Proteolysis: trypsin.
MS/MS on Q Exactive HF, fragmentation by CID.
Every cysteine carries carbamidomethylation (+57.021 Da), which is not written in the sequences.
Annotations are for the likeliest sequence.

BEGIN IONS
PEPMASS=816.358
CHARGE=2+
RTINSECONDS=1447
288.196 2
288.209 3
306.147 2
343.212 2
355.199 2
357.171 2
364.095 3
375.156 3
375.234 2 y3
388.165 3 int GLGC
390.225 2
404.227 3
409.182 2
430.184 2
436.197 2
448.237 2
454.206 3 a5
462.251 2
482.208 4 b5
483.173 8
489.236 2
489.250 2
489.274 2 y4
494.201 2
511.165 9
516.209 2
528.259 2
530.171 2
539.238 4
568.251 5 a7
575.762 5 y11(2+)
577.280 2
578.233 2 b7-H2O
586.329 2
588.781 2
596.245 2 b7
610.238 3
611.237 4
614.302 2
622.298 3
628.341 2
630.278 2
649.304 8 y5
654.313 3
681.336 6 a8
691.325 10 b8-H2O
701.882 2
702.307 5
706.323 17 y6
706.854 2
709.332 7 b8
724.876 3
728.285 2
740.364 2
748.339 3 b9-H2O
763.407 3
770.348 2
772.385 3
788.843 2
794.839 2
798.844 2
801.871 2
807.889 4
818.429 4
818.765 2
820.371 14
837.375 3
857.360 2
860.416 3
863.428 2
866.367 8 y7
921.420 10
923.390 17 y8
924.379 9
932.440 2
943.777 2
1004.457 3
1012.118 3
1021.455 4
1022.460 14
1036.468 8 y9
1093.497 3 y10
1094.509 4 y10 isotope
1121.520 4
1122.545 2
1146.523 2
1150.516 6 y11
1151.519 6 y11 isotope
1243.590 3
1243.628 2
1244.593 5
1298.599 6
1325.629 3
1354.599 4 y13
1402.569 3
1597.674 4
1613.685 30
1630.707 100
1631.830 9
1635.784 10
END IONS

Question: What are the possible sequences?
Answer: GYGGFGGLGCGCNSIR
Confidence: 99%